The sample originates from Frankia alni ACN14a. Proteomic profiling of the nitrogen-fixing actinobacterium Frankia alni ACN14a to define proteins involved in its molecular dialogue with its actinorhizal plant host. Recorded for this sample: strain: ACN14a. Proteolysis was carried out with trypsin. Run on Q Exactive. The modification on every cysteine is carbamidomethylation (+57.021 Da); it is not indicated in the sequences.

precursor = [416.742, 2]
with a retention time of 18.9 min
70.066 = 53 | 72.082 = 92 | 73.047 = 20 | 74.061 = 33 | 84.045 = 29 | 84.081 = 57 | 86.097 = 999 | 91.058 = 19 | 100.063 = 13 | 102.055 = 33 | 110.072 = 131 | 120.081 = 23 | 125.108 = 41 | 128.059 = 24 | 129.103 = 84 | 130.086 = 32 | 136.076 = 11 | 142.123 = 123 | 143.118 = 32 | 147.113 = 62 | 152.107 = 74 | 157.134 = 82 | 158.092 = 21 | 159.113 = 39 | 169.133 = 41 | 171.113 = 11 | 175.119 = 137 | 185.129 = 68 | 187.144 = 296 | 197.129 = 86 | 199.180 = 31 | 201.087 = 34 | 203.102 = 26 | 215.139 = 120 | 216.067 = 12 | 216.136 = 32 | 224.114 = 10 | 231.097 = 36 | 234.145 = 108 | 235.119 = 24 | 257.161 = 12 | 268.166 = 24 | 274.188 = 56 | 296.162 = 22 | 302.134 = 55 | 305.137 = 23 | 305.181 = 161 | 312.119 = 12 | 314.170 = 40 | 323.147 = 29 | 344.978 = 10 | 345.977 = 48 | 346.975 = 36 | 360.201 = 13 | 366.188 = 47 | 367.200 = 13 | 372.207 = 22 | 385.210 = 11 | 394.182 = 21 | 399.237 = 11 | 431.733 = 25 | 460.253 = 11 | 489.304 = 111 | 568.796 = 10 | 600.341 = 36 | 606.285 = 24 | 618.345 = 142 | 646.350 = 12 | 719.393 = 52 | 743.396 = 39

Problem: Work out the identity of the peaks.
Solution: 147.11 = y1 +K; 234.15 = y2 +S; 305.18 = y3 +A; 489.30 = y5 +AI; 618.35 = y6 +E; 719.39 = y7 +T; 360.20 = y7(2+); 215.14 = b2 +LT; 129.10 = y1-H2O; 130.09 = y1-NH3; 216.14 = y2-H2O; 600.34 = y6-H2O; 197.13 = b2-H2O; 187.14 = a2; 157.13 = int AI-CO; 185.13 = int AI; 201.09 = int EA; 203.10 = int TE-CO; 231.10 = int TE; 296.16 = int EAI-H2O; 302.13 = int TEA; 314.17 = int EAI; 385.21 = int EAIA; 74.06 = immonium T; 84.05 = immonium E-H2O; 84.08 = immonium K-NH3; 86.10 = immonium L/I; 102.06 = immonium E

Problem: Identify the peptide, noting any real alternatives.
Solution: LTEAIASK
How sure: 99%
Not ruled out: none close

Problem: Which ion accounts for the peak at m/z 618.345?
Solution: m/z 618.345 = y6; the last 6 residues (EAIASK), charge 1+.

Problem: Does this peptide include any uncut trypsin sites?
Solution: Zero.